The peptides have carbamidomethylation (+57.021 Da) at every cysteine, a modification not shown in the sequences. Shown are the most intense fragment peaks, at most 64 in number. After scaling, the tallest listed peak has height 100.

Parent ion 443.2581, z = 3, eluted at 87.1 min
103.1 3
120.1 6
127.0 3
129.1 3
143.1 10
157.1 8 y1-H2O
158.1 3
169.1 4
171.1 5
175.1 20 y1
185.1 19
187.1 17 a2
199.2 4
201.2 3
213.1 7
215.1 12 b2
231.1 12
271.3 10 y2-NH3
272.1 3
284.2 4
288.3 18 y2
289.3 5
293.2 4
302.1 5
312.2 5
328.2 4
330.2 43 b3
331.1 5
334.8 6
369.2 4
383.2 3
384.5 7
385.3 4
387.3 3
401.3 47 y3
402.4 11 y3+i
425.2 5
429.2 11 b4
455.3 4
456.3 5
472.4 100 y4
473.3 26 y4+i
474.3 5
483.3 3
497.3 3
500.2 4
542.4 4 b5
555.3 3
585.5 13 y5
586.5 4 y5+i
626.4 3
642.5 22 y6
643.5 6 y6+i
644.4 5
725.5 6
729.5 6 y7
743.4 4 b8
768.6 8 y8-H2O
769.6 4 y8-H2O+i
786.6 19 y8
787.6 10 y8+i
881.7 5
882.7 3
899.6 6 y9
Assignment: VDDVLGSGLALLR
Chance of being right: 99%
Alternative assignments: -
Chemical formula: C58H102N16O19; Monoisotopic mass: 1326.7507 Da; Precursor error: +1.3 ppm; Protein: DUF6827 domain-containing protein (TGME49_306650, S8G6Z4); Protein positions: 259-271; Protein's organism: Toxoplasma gondii; Stretches of unproven order: V1-D2

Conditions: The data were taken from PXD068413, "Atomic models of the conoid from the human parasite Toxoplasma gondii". In terms of species, the sample is from Toxoplasma gondii. Proteins were proteolysed with trypsin. The mass spectrometer was Orbitrap Eclipse. Fragments were measured at unit resolution, so match them within 0.5 m/z.